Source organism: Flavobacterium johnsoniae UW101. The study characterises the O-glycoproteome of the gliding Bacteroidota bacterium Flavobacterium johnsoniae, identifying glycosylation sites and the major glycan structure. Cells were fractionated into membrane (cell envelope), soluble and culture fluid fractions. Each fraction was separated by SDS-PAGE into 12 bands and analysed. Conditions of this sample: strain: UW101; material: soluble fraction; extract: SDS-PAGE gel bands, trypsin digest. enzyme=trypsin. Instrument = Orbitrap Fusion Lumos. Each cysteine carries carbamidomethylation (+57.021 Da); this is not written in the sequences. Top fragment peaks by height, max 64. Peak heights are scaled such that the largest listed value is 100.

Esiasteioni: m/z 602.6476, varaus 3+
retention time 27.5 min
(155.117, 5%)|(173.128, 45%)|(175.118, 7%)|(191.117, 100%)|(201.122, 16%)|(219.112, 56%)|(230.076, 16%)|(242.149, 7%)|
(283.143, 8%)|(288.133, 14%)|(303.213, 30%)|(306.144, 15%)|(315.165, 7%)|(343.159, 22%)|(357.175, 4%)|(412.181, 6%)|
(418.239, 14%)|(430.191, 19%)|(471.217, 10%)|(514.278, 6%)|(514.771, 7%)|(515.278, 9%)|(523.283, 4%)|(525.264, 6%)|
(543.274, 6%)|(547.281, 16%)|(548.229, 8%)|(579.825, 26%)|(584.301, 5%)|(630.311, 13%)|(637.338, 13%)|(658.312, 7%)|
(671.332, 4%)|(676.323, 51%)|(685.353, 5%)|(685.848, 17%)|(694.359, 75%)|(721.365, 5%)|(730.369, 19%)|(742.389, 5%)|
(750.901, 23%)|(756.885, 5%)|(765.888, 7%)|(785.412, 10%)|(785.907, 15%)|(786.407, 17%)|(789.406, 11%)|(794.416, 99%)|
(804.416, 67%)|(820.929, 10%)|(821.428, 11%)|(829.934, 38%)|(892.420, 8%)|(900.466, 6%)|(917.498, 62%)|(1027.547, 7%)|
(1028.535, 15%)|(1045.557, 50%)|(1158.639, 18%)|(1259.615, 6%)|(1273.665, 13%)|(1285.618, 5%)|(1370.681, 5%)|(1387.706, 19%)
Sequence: FASINDLQIKEEDRK, near certain
PTMs: none | Monoisotopic mass: 1804.9319 Da | Explained intensity: 89% | Bonds covered: 13 of 14 | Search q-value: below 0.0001 | Protein: Nuclear transport factor 2 family protein (Fjoh_2964, A5FFN8) | Residues whose order the peaks leave open: R14-K15
Peak labels: 303.213 [y2], 418.239 [y3], 547.281 [y4], 676.323 [y5], 804.416 [y6], 917.498 [y7], 1045.557 [y8], 523.283 [y8++], 1158.639 [y9], 579.825 [y9++], 1273.665 [y10], 637.338 [y10++], 1387.706 [y11], 694.359 [y11++], 750.901 [y12++], 794.416 [y13++], 829.934 [y14++], 219.112 [b2], 306.144 [b3], 658.312 [y5-H2O], 786.407 [y6-H2O], 900.466 [y7-NH3], 1027.547 [y8-H2O], 1028.535 [y8-NH3], 514.278 [y8-H2O++], 514.771 [y8-NH3++], 685.353 [y11-H2O++], 742.389 [y12-NH3++], 785.412 [y13-H2O++], 785.907 [y13-NH3++], 820.929 [y14-H2O++], 821.428 [y14-NH3++], 288.133 [b3-H2O], 1370.681 [b12-H2O], 685.848 [b12-H2O++], 191.117 [a2], 173.128 [int. SI-CO], 201.122 [int. SI], 230.076 [int. ND], 242.149 [int. LQ], 315.165 [int. SIN], 343.159 [int. IND], 357.175 [int. DLQ], 430.191 [int. SIND], 471.217 [int. NDLQ], 515.278 [y8-NH3++ iso1]